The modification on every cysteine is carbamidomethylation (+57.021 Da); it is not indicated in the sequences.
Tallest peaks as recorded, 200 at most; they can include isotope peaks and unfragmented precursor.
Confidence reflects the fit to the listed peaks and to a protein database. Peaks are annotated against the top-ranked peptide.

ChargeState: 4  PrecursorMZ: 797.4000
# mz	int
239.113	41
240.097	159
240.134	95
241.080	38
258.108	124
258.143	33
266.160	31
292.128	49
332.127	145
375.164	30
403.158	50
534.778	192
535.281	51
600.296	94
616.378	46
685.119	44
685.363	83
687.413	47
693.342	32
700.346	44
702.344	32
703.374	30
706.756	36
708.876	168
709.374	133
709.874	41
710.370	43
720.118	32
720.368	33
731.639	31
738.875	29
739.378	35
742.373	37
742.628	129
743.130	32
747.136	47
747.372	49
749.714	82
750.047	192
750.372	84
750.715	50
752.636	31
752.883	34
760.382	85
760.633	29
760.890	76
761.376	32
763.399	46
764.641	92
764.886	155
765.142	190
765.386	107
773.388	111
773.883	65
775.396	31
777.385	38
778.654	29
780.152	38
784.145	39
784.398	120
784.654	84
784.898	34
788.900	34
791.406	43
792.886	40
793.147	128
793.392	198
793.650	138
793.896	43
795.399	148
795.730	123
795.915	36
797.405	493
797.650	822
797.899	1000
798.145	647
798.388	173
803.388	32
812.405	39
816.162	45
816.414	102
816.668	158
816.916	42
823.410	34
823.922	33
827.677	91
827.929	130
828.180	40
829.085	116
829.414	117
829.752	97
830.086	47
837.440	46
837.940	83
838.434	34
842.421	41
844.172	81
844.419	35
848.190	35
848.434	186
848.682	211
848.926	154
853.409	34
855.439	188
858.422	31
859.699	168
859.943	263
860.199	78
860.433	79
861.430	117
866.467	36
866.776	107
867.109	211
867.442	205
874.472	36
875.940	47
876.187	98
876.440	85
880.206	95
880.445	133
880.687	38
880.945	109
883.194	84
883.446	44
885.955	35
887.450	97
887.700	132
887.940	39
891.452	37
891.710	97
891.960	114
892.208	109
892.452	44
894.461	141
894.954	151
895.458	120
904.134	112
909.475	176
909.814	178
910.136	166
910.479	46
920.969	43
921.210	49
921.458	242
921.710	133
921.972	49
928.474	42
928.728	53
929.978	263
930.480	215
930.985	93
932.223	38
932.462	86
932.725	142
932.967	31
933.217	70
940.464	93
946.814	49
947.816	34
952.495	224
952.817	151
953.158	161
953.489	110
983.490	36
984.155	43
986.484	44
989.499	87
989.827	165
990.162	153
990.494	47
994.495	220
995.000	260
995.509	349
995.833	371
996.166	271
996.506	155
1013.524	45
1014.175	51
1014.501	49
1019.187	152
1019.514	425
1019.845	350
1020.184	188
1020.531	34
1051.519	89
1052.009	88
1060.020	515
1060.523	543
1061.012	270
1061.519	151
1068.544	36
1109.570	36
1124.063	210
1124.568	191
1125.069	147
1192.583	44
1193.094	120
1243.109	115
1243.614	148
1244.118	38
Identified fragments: {"616.378": "y5", "687.413": "y6", "708.876": "y12²⁺", "773.388": "y13²⁺", "837.440": "y14²⁺", "894.461": "y15²⁺", "929.978": "y16²⁺", "994.495": "y17²⁺", "1060.020": "y18²⁺", "1124.063": "y19²⁺", "749.714": "y19³⁺", "1192.583": "y20²⁺", "795.399": "y20³⁺", "1243.109": "y21²⁺", "829.085": "y21³⁺", "866.776": "y22³⁺", "909.475": "y23³⁺", "952.495": "y24³⁺", "995.509": "y25³⁺", "1019.187": "y26³⁺", "764.641": "y26⁴⁺", "332.127": "b3", "702.344": "b6", "803.388": "b7", "940.464": "b8", "1068.544": "b9", "534.778": "b9²⁺", "600.296": "b10²⁺", "700.346": "b12²⁺", "764.886": "y13-NH3²⁺", "885.955": "y15-NH3²⁺", "920.969": "y16-H2O²⁺", "921.458": "y16-NH3²⁺", "1051.519": "b9-NH3", "812.405": "b14-H2O²⁺", "775.396": "a7", "792.886": "precursor-H2O⁴⁺", "793.147": "precursor-NH3⁴⁺", "797.405": "precursor⁴⁺", "535.281": "b9²⁺ M+1", "709.374": "y12²⁺ M+1", "709.874": "y12²⁺ M+2", "710.370": "y12²⁺ M+3", "750.047": "y19³⁺ M+1", "765.386": "y13-NH3²⁺ M+1", "773.883": "y13²⁺ M+1", "793.392": "precursor-NH3⁴⁺ M+1", "793.650": "precursor-NH3⁴⁺ M+2", "793.896": "precursor-NH3⁴⁺ M+3", "795.730": "y20³⁺ M+1", "797.650": "precursor⁴⁺ M+1", "797.899": "precursor⁴⁺ M+2", "798.145": "precursor⁴⁺ M+3", "829.414": "y21³⁺ M+1", "829.752": "y21³⁺ M+2", "830.086": "y21³⁺ M+3", "837.940": "y14²⁺ M+1", "867.109": "y22³⁺ M+1", "867.442": "y22³⁺ M+2", "909.814": "y23³⁺ M+1", "930.480": "y16²⁺ M+1", "930.985": "y16²⁺ M+2", "995.000": "y17²⁺ M+1", "1019.514": "y26³⁺ M+1", "1019.845": "y26³⁺ M+2", "1020.184": "y26³⁺ M+3", "1060.523": "y18²⁺ M+1", "1124.568": "y19²⁺ M+1", "1125.069": "y19²⁺ M+2", "1193.094": "y20²⁺ M+1", "1243.614": "y21²⁺ M+1", "1244.118": "y21²⁺ M+2"}
Possible sequences:
1. MAEEKLTHKMEANKENREAQMAAKLER [99%]
Calculated monoisotopic mass: 3185.5744 Da
Precursor error: -1.1 ppm
Source protein: Stathmin (STMN1, P16949)
Residues: 96-122
Organism: Homo sapiens

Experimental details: organism=Homo sapiens. Proteins were subjected to digestion with trypsin. The fragments were produced by HCD.